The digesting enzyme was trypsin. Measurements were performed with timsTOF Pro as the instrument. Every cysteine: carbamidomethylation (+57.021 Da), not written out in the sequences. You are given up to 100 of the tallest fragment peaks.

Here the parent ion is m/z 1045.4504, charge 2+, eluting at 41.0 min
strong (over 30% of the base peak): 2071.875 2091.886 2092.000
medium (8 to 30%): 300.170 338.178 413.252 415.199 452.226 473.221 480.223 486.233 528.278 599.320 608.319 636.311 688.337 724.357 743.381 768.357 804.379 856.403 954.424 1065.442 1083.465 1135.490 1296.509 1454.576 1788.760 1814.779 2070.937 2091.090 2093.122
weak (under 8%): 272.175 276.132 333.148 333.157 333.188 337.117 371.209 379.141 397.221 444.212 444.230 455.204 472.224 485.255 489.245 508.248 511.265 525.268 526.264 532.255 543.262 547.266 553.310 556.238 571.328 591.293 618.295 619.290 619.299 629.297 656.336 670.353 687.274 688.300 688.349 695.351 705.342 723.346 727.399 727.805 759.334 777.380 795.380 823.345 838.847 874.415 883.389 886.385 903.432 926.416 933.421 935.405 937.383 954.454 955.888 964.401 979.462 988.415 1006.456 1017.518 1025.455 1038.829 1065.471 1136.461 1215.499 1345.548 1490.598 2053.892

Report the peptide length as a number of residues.
Length: 18 residues.

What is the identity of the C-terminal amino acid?
It is arginine (R).

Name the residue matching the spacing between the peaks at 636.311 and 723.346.
The spacing of 87.035 matches serine (S), whose residue mass is 87.032.

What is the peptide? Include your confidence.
{"FQGFGVSACATCDGFFYR": "almost certain, 99%"}

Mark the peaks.
636.311 = b6 | 1814.779 = y16 | 954.424 = b9 | 452.226 = a4 | 1296.509 = y10 | 1454.576 = y12 | 608.319 = a6 | 1065.442 = y8 | 338.178 = y2 | 804.379 = y6 | 480.223 = b4 | 1136.461 = y9 | 485.255 = y3 | 705.342 = b7-H2O | 276.132 = b2 | 619.290 = b6-NH3 | 695.351 = a7 | 1025.455 = b10 | 333.157 = b3 | 618.295 = b6-H2O | 723.346 = b7 | 964.401 = y7 | 926.416 = a9 | 727.805 = y12++ | 937.383 = b9-NH3

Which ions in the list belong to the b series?
b2, b3, b4, b6, b7, b9 and b10.